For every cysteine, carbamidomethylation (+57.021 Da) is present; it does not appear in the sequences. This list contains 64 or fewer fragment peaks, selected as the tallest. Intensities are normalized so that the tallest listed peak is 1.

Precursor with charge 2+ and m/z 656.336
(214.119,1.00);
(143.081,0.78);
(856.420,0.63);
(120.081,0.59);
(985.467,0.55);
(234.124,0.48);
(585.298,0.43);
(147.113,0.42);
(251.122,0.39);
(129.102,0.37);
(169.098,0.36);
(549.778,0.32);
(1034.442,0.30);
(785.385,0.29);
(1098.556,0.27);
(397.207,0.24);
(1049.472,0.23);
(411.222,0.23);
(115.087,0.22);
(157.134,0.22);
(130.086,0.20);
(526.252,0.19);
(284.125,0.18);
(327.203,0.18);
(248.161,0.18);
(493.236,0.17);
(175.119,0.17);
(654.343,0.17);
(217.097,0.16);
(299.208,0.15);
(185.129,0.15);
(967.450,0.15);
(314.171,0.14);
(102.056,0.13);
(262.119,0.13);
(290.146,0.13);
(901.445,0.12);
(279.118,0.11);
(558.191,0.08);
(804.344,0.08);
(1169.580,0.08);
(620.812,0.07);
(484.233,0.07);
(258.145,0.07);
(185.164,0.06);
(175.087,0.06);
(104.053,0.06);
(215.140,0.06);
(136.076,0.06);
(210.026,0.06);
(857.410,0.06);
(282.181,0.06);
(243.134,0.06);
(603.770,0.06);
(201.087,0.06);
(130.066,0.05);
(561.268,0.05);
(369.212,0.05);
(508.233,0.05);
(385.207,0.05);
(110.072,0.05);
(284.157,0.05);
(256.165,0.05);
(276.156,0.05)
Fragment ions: {"y_1 +K": 147.113, "y_2 +T": 248.161, "y_3 +Y": 411.222, "y_4 +D": 526.252, "y_5 +K": 654.343, "y_6 +M": 785.385, "y_7 +A": 856.420, "y_8 +E": 985.467, "y_8²⁺": 493.236, "y_9 +L": 1098.556, "y_9²⁺": 549.778, "y_10 +A": 1169.580, "y_10²⁺": 585.298, "y_11²⁺ +A": 620.812, "b_2 +AA": 143.081, "b_3 +A": 214.119, "b_4 +L": 327.203, "b_9": 901.445, "y_1-H2O": 129.102, "y_1-NH3": 130.086, "y_8-H2O": 967.450, "y_8-H2O²⁺": 484.233, "a_2": 115.087, "a_4": 299.208, "int(AL-CO)": 157.134, "int(AL)": 185.129, "int(EA)": 201.087, "int(LE-CO)": 215.140, "int(LE)": 243.134, "int(AAL)": 256.165, "int(ALE)": 314.171, "int(AALE)": 385.207, "E immonium": 102.056, "M immonium": 104.053, "Y immonium": 136.076}
Best hit: AAALEAMKDYTK (prob. 0.99)
Modifications: none
Matched intensity: 65%
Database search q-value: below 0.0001
Species: Homo sapiens

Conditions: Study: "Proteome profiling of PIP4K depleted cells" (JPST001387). The sample originates from Homo sapiens. Conditions of this sample: strain: U2OS; material: cells. Proteins were subjected to digestion with trypsin. What were the spectra measured on? Q Exactive.